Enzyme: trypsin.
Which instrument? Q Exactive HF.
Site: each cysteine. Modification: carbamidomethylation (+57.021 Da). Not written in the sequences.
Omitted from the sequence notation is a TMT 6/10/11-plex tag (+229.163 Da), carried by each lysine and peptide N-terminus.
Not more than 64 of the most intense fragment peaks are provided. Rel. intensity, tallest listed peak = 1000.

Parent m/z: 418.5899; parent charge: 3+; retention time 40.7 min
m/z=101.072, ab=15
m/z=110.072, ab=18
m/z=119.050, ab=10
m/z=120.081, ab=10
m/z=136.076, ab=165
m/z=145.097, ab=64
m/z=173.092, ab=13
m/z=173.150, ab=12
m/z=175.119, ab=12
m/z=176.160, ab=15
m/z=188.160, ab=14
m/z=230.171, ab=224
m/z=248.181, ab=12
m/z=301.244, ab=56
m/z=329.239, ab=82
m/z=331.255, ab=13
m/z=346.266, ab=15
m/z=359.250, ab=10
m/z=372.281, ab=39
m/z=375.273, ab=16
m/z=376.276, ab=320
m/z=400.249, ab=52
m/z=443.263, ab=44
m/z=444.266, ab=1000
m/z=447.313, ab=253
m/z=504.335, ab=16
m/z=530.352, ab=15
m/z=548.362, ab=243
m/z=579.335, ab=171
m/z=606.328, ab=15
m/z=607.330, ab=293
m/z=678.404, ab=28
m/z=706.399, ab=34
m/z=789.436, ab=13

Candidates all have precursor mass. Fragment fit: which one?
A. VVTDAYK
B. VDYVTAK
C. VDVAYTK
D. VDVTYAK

Best fit: B
Number of matched b and y ions: 2 for A, 7 for B, 3 for C and 4 for D.

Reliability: very high, 99%
Fragment matches: {"imm(Y)": 136.076, "internal TA-CO": 145.097, "internal TA": 173.092, "intact tag": 230.171, "a1": 301.244, "b1": 329.239, "y1-NH3": 359.250, "y1": 376.276, "b2": 444.266, "y2": 447.313, "y3-H2O": 530.352, "y3": 548.362, "a3": 579.335, "b3": 607.330, "a4": 678.404, "b4": 706.399, "b5-H2O": 789.436}